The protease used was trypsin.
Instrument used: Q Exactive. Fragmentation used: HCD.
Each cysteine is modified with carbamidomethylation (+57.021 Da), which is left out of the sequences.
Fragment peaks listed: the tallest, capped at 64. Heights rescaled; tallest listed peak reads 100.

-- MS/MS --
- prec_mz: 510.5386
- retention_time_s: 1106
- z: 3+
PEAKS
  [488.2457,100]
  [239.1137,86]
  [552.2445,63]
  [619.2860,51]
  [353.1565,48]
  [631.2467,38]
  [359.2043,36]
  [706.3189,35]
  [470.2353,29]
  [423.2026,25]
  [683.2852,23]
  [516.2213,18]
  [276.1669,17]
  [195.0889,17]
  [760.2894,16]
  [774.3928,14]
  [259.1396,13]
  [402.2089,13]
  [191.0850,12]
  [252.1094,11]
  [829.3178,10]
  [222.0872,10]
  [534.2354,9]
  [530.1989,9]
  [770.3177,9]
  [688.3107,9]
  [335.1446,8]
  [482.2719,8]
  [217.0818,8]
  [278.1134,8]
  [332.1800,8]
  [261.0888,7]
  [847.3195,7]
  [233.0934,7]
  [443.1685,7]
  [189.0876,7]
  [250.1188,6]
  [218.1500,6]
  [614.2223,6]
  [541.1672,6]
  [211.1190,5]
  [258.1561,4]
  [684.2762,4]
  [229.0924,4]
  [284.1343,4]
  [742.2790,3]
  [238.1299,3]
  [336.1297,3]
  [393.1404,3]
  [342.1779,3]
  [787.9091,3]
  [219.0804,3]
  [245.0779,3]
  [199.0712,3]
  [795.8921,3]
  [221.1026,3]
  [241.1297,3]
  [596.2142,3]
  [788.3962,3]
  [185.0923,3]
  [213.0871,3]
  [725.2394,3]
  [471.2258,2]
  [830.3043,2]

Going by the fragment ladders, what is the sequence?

A neutral mass of 1528.594 Da follows from the precursor at m/z 510.5386 with charge 3+.

The y series is read from the C-terminus and starts from water plus a proton (19.018):
y2 276.1669: +257.1491 = possibly E + K, or R + T (order not shown)
y3 423.2026: +147.0357 = M(+15.99)
y4 552.2445: +129.0419 = E
y5 683.2852: +131.0407 = M
y6 770.3177: +87.0325 = S
Between the last y ion and the whole peptide (MH+): 759.28 = a stretch that the mass alone does not identify

b-ion ladder, read starting at the N-terminus, from a single proton (1.007):
b2 239.1137: +238.1064 = possibly H + T (order not shown)
b3 353.1565: +114.0428 = N
b4 516.2213: +163.0648 = Y
b5 631.2467: +115.0254 = D
b6 760.2894: +129.0427 = E
b7 847.3195: +87.0301 = S

These steps get as far as {238.1064}NYDESMEM(ox){257.1491}, leaving the gaps open.

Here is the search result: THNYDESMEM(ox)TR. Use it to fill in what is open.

238.1064 Da is TH, whose residues add up to 238.107.
257.1491 Da is TR, whose residues add up to 257.149.
Whole peptide: calculated 1528.592 Da, measured 1528.594.

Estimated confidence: 99%
Labelled peaks: y2 = 276.1669, y3 = 423.2026, y4 = 552.2445, y5 = 683.2852, y6 = 770.3177, b2 = 239.1137, b3 = 353.1565, b4 = 516.2213, b5 = 631.2467, b6 = 760.2894, b7 = 847.3195, y2-H2O = 258.1561, y2-NH3 = 259.1396, y3-CH4SO = 359.2043, y4-CH4SO = 488.2457, y4-H2O = 534.2354, y5-CH4SO = 619.2860, y6-CH4SO = 706.3189, b2-H2O = 221.1026, b3-H2O = 335.1446, b3-NH3 = 336.1297, b5-NH3 = 614.2223, b6-H2O = 742.2790, b7-H2O = 829.3178, a2 = 211.1190, internal ES-CO = 189.0876, internal SM-CO = 191.0850, internal ES-H2O = 199.0712, internal ES = 217.0818, internal SM = 219.0804, internal ME-CO = 233.0934, internal DE = 245.0779, internal NY-CO = 250.1188, internal HN = 252.1094, internal ME = 261.0888, internal NY = 278.1134, internal NYD = 393.1404, internal HNYD = 530.1989